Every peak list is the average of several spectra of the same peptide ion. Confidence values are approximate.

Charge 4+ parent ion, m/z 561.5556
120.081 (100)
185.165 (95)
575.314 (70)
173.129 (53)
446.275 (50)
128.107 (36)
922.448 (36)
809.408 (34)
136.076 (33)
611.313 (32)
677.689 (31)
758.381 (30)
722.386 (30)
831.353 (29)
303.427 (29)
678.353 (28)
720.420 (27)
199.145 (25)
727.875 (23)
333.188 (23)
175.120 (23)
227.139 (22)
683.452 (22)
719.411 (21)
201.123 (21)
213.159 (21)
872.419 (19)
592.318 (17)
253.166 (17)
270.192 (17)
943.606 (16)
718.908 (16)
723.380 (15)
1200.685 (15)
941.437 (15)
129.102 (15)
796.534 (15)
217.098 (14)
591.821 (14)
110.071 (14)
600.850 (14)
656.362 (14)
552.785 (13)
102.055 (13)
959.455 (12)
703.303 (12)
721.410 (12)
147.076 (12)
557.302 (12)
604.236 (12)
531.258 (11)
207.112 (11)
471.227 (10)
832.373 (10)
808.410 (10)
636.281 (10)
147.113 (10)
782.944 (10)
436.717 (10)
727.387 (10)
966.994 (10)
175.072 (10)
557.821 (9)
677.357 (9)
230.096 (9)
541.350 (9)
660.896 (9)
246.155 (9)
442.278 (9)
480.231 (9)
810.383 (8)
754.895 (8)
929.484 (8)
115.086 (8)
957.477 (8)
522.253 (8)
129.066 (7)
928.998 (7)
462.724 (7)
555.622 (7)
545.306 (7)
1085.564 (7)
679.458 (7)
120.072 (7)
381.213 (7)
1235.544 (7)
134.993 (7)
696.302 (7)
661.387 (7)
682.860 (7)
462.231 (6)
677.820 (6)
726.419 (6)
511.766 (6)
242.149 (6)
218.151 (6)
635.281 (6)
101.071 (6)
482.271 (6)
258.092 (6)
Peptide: VISSYEHVQPC(cam)FIIRPAKV
Probability correct: 90%
Calculated mass: 2242.1932 Da
Bonds covered: 7 of 18
Ions assigned: 683.452 [y6], 796.534 [y7], 943.606 [y8], 1200.685 [y10], 600.850 [y10^2+], 782.944 [y13^2+], 928.998 [y15^2+], 677.689 [y17^3+], 213.159 [b2], 522.253 [b9^2+], 592.318 [y10-NH3^2+], 656.362 [y11-NH3^2+], 185.165 [a2], 557.302 [precursor-NH3^4+], 101.071 [imm Q], 102.055 [imm E], 110.071 [imm H], 120.081 [imm F], 136.076 [imm Y], 929.484 [y15^2+ isotope]

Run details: The material is from Escherichia coli. Fragmentation used: HCD.